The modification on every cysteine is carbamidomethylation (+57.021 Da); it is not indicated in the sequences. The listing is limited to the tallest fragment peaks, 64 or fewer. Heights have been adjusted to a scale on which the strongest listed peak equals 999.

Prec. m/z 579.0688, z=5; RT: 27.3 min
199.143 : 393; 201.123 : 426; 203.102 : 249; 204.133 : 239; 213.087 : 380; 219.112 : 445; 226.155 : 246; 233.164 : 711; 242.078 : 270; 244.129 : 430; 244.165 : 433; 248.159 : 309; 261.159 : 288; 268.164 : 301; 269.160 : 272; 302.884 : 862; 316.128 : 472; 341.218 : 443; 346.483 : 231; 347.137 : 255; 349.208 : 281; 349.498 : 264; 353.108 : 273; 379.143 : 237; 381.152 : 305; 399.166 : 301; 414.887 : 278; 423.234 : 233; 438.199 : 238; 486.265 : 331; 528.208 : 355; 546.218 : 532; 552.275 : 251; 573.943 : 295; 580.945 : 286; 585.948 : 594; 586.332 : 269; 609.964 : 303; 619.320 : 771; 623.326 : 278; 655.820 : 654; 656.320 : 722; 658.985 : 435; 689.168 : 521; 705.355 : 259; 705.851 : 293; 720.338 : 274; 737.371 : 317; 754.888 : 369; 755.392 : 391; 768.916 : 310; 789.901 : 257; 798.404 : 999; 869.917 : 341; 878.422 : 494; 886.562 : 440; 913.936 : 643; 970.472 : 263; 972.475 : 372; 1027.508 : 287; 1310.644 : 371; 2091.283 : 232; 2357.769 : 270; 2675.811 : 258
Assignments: 248.16 y2; 347.14 internal-CSV; 349.21 y3; 423.23 internal-SVVH; 486.27 y4; 585.95 y15³⁺; 623.33 y5; 655.82 y11²⁺; 656.32 y11²⁺ isotope; 705.36 y12²⁺; 705.85 y12²⁺ isotope; 720.34 y6-NH3; 737.37 y6; 754.89 y13²⁺; 755.39 y13²⁺ isotope; 798.40 y14²⁺; 878.42 y15²⁺; 1027.51 y9-NH3; 1310.64 y11
Proposed peptides: {"NWVERNSYSCSVVHEGLHNHHTTK": "90%"}
Modified residues: only the fixed ones
Calculated monoisotopic mass: 2890.3318 Da
Mass error: -8.3 ppm
Intensity explained: 32%
Bond coverage: 10 of 23
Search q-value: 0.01
Order not fixed by the main ion series: N1-S9, H14-H18, T23-K24

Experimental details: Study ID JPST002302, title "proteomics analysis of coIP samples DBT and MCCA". organism=Mus musculus. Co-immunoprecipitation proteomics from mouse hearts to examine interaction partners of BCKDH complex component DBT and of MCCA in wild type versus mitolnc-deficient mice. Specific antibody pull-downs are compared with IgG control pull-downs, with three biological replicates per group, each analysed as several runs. Proteolysis: trypsin. Fragmentation was carried out by HCD, with Q Exactive as the instrument.